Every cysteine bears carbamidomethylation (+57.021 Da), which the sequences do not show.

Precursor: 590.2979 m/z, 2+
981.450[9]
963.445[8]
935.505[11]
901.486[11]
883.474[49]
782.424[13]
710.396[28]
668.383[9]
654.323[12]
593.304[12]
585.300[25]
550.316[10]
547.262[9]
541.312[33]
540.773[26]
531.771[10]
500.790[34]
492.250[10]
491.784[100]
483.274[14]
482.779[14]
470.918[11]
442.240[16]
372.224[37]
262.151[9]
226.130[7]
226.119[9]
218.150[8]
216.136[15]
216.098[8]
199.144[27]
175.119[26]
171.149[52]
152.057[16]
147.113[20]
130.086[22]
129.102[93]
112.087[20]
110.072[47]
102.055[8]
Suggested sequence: VVRPEERS[Phospho]K - very likely, 85%; VVPREERS[Phospho]K - long shot, 10%
The peaks leave doubt about the order of one residue pair.
Mods: phosphorylation on S8
Molecular formula: C46H83N16O18P
Monoisotopic mass: 1178.5809 Da
Backbone bonds with an ion: 4 of 8
Observed mass: 1178.581 Da
Explained peaks, taking the likeliest candidate: 102.055 (immonium E), 112.087 (immonium R-NH3), 129.102 (y1-H2O), 130.086 (y1-NH3), 147.113 (y1), 171.149 (a2), 199.144 (b2), 216.136 (y2-H3PO4), 442.240 (y7-H3PO4++), 491.784 (y8-H3PO4++), 540.773 (y8++), 541.312 (p-H3PO4++), 710.396 (b6), 883.474 (y7-H3PO4), 935.505 (b8-H3PO4), 963.445 (y7-H2O), 981.450 (y7)

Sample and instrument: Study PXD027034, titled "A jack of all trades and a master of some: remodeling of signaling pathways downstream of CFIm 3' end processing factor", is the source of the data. The sample under study is from Homo sapiens. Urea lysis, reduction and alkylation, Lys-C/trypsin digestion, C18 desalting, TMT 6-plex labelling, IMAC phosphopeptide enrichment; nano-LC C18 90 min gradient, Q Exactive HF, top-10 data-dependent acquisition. Recorded for this sample: material: cultured cells (cell line). The instrument used was Q Exactive HF.